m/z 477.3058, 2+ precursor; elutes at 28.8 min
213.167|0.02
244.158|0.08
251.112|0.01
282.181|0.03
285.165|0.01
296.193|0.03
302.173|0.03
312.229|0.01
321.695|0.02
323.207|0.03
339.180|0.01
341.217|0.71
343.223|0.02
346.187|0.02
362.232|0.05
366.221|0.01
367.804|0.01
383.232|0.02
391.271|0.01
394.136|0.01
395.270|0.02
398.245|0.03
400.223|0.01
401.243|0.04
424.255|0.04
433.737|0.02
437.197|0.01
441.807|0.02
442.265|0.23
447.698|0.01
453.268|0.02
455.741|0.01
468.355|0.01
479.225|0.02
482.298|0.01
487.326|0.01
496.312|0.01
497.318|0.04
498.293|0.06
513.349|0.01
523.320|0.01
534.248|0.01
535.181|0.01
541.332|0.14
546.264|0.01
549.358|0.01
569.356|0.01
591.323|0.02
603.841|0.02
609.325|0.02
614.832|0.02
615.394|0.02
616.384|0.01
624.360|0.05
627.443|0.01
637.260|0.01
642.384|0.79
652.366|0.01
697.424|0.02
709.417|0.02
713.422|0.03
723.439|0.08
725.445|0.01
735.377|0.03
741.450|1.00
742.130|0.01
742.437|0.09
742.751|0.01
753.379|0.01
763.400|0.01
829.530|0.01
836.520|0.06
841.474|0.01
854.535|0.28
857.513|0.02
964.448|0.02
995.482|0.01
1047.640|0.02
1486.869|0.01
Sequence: VLVTVTPPK 0.99
Modifications: none | Error: +1.4 ppm | Matched intensity: 73% | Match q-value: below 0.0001 | Measured neutral mass: 952.597 Da
Matched peaks:
| m/z | ion |
|---|---|
| 741.450 | y7+ |
| 642.384 | y6+ |
| 341.217 | y3+ |
| 854.535 | y8+ |
| 442.265 | y4+ |
| 541.332 | y5+ |
| 723.439 | y7-H2O+ |
| 836.520 | y8-H2O+ |
| 424.255 | y4-H2O+ |
| 323.207 | y3-H2O+ |
| 302.173 | internal-TVT |
| 395.270 | b4-H2O+ |
| 321.695 | y6++ |
| 523.320 | y5-H2O+ |
| 312.229 | b3+ |

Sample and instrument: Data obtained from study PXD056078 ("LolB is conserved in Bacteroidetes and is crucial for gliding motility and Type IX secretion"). The sample was sourced from Flavobacterium johnsoniae. Outer membrane fractions of Flavobacterium johnsoniae wild type and lolA1 or lolB1 deletion strains grown in rich CYE medium were compared by label-free proteomics. The aim was to see which outer membrane proteins and lipoproteins, especially gliding and Type IX secretion components, depend on LolA1 and LolB1. The protease here was trypsin. Spectra were acquired on timsTOF Pro.